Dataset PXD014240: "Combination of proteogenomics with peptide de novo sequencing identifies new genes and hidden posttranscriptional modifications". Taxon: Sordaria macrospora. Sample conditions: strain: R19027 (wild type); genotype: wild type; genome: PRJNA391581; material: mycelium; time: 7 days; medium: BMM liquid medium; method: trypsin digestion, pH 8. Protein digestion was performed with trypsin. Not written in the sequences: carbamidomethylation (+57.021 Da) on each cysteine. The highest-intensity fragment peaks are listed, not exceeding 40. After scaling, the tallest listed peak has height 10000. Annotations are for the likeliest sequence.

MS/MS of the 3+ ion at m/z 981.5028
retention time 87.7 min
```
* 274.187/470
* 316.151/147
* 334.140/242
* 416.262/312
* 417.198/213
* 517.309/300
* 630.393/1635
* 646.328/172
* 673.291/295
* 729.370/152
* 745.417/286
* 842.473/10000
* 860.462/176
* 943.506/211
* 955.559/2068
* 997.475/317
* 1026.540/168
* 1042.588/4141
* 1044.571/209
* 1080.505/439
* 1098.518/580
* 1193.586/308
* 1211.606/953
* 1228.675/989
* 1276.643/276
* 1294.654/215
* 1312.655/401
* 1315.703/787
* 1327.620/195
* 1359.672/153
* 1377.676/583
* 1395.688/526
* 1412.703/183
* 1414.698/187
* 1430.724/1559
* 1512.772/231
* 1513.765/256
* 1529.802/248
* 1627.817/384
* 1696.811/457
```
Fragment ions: y8 = 842.473; y10 = 1042.588; y9 = 955.559; y6 = 630.393; y13 = 1430.724; y11 = 1228.675; b11 = 1211.606; y12 = 1315.703; b10 = 1098.518; b13-H2O = 1395.688; b16-H2O = 1696.811; b10-H2O = 1080.505; b12 = 1312.655; b9 = 997.475; y4 = 416.262; b11-H2O = 1193.586; y5 = 517.309; b6 = 673.291; y7 = 745.417; b14 isotope = 1513.765; y14 = 1529.802; b3-H2O = 334.140; b14 = 1512.772; b12-H2O = 1294.654; int(TTVD) = 417.198; y13-H2O = 1412.703; int(PSHPNL) = 646.328; int(TVD) = 316.151
Sequence: STYPSHPNLTITTVDSWSLPDLTGALR
Confidence: 99%
Modified residues: none; Calculated mass: 2941.4822 Da; Error: +1.5 ppm; Share of listed intensity explained: 90%; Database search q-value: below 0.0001; Organism: Sordaria macrospora; Neutral mass: 2941.487 Da; Order not fixed by the main ion series: S1-H6, P7-L9, G24-R27